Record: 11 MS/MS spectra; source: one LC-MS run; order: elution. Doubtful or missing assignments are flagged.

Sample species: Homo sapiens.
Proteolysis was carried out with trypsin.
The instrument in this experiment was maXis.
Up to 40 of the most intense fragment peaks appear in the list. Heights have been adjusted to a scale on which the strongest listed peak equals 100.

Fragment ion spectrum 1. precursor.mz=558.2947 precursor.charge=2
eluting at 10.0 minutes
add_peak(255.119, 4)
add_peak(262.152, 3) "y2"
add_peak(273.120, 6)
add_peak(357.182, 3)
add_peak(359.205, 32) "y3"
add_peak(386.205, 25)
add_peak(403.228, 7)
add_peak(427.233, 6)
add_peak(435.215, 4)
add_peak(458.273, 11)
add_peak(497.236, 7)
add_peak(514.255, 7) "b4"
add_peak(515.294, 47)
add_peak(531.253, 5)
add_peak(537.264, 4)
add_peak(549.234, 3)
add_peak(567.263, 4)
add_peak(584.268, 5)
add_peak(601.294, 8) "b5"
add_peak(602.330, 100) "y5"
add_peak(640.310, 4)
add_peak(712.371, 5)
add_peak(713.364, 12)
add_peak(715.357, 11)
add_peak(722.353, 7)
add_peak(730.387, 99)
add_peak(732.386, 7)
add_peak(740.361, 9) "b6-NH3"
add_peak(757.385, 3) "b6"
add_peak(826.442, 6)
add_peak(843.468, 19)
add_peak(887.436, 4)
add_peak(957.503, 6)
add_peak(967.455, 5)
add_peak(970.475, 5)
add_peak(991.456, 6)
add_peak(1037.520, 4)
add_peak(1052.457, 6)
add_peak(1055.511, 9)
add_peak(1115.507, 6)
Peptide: [Carbamyl]-ELDLSRPSR, probability 0.60

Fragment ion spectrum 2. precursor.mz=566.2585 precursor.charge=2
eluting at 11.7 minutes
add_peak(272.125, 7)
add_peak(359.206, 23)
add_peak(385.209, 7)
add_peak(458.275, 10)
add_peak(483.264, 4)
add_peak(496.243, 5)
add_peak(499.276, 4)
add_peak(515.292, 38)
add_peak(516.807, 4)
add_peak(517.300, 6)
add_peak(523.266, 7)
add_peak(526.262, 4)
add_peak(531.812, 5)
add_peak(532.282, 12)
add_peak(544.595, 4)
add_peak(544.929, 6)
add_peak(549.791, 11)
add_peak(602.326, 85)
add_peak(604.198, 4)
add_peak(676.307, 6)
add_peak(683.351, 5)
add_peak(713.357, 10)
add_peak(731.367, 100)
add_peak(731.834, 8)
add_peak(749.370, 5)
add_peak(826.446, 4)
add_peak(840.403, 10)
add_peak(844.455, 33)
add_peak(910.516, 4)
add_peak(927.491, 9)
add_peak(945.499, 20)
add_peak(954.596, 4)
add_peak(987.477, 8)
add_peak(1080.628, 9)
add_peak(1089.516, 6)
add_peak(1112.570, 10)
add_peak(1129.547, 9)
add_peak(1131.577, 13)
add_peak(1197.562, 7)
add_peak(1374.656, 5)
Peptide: unassigned

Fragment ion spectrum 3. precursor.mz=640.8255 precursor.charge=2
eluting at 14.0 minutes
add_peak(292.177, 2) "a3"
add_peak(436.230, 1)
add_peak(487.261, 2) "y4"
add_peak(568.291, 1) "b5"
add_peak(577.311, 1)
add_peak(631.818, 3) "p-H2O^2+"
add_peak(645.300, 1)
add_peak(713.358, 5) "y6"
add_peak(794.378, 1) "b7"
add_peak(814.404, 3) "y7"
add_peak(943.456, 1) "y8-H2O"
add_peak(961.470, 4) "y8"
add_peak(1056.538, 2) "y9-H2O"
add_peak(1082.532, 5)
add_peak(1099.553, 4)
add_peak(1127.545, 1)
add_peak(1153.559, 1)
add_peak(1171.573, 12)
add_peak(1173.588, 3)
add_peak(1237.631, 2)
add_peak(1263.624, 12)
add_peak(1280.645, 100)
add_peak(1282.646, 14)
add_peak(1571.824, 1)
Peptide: HS[Dehydrated]IFTPETNPR, probability 0.35

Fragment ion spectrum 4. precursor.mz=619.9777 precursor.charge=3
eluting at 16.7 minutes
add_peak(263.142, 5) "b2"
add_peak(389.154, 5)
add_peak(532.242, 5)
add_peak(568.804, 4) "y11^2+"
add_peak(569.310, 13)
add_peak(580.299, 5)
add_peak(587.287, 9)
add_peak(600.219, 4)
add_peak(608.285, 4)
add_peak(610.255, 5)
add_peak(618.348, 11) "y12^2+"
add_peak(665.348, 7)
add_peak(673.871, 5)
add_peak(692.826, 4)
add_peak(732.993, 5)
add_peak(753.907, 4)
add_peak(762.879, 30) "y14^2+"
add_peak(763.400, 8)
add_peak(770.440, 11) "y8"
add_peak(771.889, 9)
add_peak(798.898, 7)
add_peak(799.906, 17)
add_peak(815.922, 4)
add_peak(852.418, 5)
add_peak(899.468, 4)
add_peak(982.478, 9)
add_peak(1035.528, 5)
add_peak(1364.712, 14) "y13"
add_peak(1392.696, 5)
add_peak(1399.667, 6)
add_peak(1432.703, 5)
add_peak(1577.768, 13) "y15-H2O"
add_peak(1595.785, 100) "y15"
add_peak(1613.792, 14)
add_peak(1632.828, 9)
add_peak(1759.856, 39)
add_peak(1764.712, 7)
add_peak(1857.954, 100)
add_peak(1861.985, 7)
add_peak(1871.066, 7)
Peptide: VYAC[Carbamidomethyl]EVTHQGLSSPVT[Dehydrated]K, probability 0.10; VYAC[Carbamidomethyl]EVT[Dehydrated]HQGLSSPVTK, probability 0.10; VYAC[Carbamidomethyl]EVTHQGLSS[Dehydrated]PVTK, probability 0.10; VYAC[Carbamidomethyl]EVTHQGLS[Dehydrated]SPVTK, probability 0.10
Same sequence; the site is what is uncertain.

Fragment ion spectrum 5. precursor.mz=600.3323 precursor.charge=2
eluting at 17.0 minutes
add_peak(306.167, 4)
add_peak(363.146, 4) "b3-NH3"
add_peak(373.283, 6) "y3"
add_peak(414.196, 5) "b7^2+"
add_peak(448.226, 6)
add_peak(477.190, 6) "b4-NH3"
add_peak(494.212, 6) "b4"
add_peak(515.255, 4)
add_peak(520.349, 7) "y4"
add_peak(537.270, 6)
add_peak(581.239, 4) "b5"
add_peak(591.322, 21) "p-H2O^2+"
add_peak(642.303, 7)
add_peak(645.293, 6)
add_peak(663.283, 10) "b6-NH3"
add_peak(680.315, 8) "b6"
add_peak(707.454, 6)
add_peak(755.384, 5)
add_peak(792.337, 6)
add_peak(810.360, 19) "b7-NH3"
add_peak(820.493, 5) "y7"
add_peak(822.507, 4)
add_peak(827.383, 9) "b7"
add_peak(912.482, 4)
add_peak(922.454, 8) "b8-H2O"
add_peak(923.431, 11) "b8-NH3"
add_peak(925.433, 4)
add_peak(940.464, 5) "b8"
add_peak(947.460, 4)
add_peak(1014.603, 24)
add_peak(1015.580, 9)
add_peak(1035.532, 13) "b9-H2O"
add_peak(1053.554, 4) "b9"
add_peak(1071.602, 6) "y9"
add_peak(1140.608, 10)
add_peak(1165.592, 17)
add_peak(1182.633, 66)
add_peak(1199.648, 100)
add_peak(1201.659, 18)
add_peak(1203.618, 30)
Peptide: QGH[Carbamidomethyl]NSVFLIK, probability 0.70

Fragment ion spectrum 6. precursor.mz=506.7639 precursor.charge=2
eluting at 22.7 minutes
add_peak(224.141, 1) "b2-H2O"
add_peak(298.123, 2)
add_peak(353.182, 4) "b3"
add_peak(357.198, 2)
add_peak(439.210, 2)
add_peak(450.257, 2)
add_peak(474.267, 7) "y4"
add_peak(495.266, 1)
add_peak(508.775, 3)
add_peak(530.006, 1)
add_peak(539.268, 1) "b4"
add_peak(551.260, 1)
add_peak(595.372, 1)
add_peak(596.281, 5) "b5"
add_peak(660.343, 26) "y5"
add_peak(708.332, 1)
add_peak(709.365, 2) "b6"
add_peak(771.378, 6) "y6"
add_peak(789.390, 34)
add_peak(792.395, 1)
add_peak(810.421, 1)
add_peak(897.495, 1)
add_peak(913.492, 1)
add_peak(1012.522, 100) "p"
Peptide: QLE[Dehydrated]WGLER, probability 0.30

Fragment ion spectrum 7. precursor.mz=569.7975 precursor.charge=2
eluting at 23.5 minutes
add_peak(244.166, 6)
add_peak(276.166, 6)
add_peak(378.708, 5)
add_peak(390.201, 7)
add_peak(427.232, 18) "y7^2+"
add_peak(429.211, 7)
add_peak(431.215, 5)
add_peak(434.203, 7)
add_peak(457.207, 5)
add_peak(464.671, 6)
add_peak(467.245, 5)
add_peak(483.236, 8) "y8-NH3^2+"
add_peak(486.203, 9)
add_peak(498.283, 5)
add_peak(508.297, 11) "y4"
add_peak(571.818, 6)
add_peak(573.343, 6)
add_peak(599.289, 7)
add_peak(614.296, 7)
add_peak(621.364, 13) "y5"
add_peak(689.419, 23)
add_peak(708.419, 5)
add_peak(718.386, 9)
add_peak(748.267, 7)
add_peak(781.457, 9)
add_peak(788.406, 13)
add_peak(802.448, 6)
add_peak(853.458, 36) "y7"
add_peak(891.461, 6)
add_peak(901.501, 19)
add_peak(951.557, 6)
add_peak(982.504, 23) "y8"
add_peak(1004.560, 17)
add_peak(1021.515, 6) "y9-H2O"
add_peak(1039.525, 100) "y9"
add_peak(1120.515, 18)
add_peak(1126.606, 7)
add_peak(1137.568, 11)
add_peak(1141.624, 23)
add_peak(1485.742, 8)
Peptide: VGEYS[Dehydrated]LYIGR, probability 0.75

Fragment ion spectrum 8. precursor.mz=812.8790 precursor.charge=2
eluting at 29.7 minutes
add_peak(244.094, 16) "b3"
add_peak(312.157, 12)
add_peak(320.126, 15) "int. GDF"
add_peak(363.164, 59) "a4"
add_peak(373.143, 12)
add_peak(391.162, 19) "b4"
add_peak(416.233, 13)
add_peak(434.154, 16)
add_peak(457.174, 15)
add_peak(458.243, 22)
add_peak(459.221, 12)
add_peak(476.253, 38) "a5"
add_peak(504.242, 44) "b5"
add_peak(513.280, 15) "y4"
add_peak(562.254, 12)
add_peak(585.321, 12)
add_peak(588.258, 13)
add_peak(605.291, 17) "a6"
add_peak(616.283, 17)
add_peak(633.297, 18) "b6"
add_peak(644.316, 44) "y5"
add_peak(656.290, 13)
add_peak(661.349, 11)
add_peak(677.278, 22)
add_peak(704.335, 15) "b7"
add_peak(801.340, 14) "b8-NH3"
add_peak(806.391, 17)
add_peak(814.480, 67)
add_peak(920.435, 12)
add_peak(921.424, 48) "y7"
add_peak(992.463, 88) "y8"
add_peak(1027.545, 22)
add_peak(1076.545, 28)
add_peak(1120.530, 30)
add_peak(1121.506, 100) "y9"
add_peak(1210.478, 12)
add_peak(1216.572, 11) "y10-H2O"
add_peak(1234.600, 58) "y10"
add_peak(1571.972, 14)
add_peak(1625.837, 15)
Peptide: AGDFLEANYMN[Ammonia-loss]LQR, probability 0.40; AGDFLEANYMNLQ[Ammonia-loss]R, probability 0.25; AGDFLEAN[Ammonia-loss]YMNLQR, probability 0.05
Same sequence; the site is what is uncertain.

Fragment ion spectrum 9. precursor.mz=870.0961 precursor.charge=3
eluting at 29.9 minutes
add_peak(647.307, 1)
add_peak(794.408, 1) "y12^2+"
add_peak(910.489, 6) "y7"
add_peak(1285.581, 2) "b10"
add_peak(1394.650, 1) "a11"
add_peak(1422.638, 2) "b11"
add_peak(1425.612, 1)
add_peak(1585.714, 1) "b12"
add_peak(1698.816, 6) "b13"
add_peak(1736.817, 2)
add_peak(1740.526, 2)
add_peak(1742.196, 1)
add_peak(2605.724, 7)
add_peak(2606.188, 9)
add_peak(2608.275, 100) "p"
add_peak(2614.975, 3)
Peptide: FFTREPQDTYHYLPFSLPH[Carbamidomethyl]R, probability 0.35

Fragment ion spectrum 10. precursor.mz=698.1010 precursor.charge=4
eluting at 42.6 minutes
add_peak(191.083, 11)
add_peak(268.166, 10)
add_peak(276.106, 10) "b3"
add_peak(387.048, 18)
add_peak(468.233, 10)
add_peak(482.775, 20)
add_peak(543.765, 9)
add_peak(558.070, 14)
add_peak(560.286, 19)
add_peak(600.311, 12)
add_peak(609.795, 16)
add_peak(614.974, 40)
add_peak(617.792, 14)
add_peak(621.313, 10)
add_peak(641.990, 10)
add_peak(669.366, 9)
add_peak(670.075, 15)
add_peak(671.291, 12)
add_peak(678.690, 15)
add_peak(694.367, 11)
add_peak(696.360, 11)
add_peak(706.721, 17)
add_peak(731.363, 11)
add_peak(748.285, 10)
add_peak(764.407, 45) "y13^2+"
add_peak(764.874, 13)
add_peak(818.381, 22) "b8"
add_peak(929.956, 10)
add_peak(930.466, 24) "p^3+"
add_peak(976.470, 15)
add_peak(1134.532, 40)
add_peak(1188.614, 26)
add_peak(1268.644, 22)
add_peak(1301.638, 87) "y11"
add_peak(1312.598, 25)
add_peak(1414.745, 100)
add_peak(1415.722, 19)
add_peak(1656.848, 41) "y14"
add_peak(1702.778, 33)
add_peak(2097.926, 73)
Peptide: SMGGKEDLIW[Oxidation]ELLNQAQEHFGKDK, probability 0.40

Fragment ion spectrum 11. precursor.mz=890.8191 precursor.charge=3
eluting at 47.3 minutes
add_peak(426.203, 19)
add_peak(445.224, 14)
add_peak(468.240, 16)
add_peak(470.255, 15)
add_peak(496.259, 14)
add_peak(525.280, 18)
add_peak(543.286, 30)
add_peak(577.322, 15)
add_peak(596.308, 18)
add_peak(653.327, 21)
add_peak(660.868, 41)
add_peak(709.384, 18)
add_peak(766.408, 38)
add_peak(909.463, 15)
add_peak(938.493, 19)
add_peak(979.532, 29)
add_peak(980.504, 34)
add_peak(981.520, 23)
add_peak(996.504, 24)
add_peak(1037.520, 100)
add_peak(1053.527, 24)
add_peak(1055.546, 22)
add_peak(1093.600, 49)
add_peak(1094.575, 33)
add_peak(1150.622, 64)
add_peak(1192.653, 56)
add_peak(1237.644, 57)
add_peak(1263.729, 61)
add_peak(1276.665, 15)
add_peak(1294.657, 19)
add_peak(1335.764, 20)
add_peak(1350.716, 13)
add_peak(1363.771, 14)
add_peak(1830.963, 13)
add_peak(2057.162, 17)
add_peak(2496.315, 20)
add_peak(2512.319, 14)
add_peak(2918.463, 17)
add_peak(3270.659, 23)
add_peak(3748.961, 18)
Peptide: no peptide assigned